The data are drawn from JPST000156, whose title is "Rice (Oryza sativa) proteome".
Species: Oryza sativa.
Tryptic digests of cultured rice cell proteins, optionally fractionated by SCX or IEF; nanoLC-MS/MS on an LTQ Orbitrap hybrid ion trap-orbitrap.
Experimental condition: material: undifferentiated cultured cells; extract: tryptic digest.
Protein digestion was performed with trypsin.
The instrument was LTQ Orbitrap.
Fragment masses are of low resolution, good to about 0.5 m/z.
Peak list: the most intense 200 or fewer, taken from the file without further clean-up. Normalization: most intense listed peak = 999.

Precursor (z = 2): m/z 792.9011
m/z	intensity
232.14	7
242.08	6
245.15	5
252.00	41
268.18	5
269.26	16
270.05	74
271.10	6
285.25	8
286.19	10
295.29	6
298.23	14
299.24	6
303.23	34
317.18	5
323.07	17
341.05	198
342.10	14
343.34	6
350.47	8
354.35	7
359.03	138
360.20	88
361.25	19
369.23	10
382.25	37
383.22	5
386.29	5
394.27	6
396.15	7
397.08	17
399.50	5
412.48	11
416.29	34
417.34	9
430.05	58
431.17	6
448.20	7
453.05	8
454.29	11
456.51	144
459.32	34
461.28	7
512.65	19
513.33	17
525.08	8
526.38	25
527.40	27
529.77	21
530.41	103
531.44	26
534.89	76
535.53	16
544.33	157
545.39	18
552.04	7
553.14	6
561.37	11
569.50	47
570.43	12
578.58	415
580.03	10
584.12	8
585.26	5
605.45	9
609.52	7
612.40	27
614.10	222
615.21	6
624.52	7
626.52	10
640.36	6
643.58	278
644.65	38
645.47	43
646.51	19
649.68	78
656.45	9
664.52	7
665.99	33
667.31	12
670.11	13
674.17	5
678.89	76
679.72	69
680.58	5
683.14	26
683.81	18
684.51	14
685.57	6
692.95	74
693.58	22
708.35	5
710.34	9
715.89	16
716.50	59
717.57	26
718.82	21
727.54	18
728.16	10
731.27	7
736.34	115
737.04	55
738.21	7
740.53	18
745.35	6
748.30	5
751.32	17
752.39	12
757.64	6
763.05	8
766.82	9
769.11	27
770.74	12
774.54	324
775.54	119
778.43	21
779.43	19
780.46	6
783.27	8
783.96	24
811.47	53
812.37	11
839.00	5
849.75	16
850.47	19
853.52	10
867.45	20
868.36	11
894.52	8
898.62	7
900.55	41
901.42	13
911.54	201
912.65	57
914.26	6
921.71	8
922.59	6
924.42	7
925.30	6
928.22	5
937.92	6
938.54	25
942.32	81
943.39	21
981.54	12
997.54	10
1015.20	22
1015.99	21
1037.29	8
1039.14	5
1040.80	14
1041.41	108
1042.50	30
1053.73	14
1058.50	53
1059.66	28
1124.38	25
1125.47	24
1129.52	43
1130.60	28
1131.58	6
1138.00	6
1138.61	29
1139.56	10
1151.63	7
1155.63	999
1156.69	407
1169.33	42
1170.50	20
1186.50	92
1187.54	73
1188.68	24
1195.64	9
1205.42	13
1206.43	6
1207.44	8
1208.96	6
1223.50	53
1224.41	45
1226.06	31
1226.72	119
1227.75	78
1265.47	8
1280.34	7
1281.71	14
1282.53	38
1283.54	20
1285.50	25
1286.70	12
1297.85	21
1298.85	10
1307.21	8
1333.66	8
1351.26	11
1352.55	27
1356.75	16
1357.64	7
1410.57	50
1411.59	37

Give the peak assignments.
y2 +QR (303.23); y3 +I (416.29); y4 +Q (544.33); y5 +V (643.58); y6 +M (774.54); y7 +H (911.54); y7++ (456.51); y8 +F (1058.50); y9 +P (1155.63); y9++ (578.58); y10 +A (1226.72); y10++ (614.10); y11 +A (1297.85); y13++ +SS (736.34); b4 (359.03); b8 (811.47); b9 +M (942.32); b10 +V (1041.41); b12 +QI (1282.53); b13 +Q (1410.57); y4-H2O (526.38); y9-NH3 (1138.61); b3-H2O (270.05); b4-H2O (341.05); y3 iso1 (417.34); y4 iso1 (545.39); y5 iso1 (644.65); y6 iso1 (775.54); b8 iso1 (812.37); y7 iso1 (912.65); b9 iso1 (943.39); b10 iso1 (1042.50); y8 iso1 (1059.66); y9-NH3 iso1 (1139.56); y9 iso1 (1156.69); y10 iso1 (1227.75); b12 iso1 (1283.54); y11 iso1 (1298.85); b13 iso1 (1411.59)

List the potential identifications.
(ac)-ASSAAPFHMVQIQR, probability 99%